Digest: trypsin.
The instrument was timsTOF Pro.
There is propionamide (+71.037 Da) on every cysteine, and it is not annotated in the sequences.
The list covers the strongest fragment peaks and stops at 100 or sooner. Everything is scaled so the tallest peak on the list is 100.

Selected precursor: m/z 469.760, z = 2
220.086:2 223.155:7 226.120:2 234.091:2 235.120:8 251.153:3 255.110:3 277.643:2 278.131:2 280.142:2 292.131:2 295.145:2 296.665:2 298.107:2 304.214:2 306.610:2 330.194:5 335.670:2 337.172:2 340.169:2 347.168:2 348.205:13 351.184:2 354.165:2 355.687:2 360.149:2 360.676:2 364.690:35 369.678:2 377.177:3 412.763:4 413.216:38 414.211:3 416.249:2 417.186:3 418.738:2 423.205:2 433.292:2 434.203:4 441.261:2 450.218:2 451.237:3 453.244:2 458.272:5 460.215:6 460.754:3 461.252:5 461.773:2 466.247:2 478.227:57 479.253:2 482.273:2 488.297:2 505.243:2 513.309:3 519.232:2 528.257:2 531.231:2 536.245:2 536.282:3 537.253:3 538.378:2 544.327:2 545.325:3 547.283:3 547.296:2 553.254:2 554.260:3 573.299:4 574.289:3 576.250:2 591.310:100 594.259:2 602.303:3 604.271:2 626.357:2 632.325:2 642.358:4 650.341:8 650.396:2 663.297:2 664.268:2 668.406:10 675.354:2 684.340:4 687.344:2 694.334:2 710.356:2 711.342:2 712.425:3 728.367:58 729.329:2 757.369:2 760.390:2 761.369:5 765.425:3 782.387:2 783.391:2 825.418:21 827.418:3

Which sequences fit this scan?
IPHITSDR (secure, 99%)

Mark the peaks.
{"y3": 377.177, "y4": 478.227, "y5": 591.310, "y6": 728.367, "y6 2+": 364.690, "y7": 825.418, "y7 2+": 413.216, "b3": 348.205, "y3-NH3": 360.149, "y4-H2O": 460.215, "y5-H2O": 573.299, "y5-NH3": 574.289, "y6-H2O": 710.356, "y6-NH3": 711.342, "y6-H2O 2+": 355.687, "b3-H2O": 330.194, "b5-H2O": 544.327, "p-H2O 2+": 460.754, "p-NH3 2+": 461.252, "HI-CO internal": 223.155, "PH internal": 235.120, "HI internal": 251.153, "PHITS internal": 536.282}

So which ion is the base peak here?
m/z 591.310 represents y5, namely the last 5 residues (ITSDR), charge 1+.

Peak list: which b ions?
b3.

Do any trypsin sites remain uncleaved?
No missed cleavages.

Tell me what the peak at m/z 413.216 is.
The ion at m/z 413.216 is y7 2+, corresponding to the last 7 residues (PHITSDR), charge 2+.